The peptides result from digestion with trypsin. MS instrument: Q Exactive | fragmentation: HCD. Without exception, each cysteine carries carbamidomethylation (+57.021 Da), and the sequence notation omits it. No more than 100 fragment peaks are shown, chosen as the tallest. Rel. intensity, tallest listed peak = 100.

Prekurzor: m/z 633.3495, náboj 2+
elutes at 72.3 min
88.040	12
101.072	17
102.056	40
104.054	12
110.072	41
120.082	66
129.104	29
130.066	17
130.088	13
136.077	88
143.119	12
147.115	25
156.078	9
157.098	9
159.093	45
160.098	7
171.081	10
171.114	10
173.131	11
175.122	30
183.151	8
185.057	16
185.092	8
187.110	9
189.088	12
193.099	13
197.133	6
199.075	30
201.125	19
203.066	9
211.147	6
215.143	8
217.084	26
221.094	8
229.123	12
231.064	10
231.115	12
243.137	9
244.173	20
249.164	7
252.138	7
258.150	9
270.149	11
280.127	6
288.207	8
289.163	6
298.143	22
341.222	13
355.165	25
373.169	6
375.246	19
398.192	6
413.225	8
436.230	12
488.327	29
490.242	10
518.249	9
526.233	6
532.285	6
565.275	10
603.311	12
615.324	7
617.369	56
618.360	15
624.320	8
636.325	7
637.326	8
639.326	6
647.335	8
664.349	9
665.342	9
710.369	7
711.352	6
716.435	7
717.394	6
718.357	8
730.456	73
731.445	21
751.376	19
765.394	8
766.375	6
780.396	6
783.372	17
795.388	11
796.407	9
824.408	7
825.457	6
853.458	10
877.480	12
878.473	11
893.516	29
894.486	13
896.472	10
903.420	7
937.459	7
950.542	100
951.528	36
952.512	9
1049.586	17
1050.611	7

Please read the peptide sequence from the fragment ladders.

The precursor's neutral mass is 1264.684 Da, given m/z 633.3495 and charge 2+.

y series read C-terminus first; origin at water plus a proton (19.018):
y1 175.122: +156.104 = R
y2 288.207: +113.085 = L/I
y3 375.246: +87.039 = S
y4 488.327: +113.081 = L/I
y5 617.369: +129.042 = E
y6 730.456: +113.087 = L/I
y7 893.516: +163.060 = Y
y8 950.542: +57.026 = G
Delta mass, final y ion to intact peptide (MH+): 315.15 = a gap that this step does not resolve

With a proton (1.007) as the starting point, the b ladder from the N-terminus reads:
b2 217.084: +216.077 = a gap that fits D + T, or E + S (order open)
b? 373.169: +156.085 = a gap that fits R, or G + V (order open)

Across the two ladders, b 217.084 to the complement of y 950.542: 99.07 = V

Sequence with mass gaps: <gap 216.077>VGYLELSLR. Any L could be I.

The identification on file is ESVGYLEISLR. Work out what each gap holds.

ES accounts for the 216.077 gap (calc. 216.075).
Peptide mass: 1264.666 Da (calculated).

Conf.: 0.99
Matched peaks: 102.056 a1 | 136.077 imm. Y | 175.122 y1 | 189.088 a2 | 199.075 b2-H2O | 217.084 b2 | 288.207 y2 | 298.143 b3-H2O | 355.165 b4-H2O | 373.169 b4 | 375.246 y3 | 488.327 y4 | 617.369 y5 | 730.456 y6 | 893.516 y7 | 950.542 y8